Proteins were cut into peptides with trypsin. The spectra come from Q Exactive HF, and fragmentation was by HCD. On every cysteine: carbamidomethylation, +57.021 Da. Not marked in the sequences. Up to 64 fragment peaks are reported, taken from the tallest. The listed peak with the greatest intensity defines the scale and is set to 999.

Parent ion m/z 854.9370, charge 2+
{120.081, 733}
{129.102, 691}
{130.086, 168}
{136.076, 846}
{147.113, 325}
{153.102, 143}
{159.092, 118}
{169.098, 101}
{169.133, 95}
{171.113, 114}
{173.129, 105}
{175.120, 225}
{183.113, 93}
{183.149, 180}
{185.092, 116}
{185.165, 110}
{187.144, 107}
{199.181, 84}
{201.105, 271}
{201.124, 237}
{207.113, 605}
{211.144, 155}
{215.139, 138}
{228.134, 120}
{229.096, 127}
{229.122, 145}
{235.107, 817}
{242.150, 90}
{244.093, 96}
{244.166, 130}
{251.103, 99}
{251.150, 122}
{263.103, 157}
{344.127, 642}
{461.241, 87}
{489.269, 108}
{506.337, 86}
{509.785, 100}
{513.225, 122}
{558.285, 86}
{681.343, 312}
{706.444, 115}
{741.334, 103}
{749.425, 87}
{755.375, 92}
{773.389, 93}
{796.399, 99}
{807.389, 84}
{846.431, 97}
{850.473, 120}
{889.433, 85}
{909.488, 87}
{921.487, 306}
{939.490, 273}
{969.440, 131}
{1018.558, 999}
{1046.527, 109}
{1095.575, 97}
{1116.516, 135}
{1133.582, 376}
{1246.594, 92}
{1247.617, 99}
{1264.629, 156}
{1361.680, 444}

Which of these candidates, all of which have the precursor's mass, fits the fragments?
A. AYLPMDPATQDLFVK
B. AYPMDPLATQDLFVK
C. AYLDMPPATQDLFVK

A

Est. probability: 0.99
Annotation:
147.113	y1
506.337	y4
749.425	y6
850.473	y7
921.487	y8
1018.558	y9
509.785	y9^2
1133.582	y10
1264.629	y11
1361.680	y12
681.343	y12^2
235.107	b2
129.102	y1-18
130.086	y1-17
1246.594	y11-18
1247.617	y11-17
558.285	b5-18
207.113	a2
846.431	parent-17^2
169.098	int. PA
183.149	int. LP-28
211.144	int. LP
244.093	int. QD
344.127	int. PMD
120.081	imm. F
136.076	imm. Y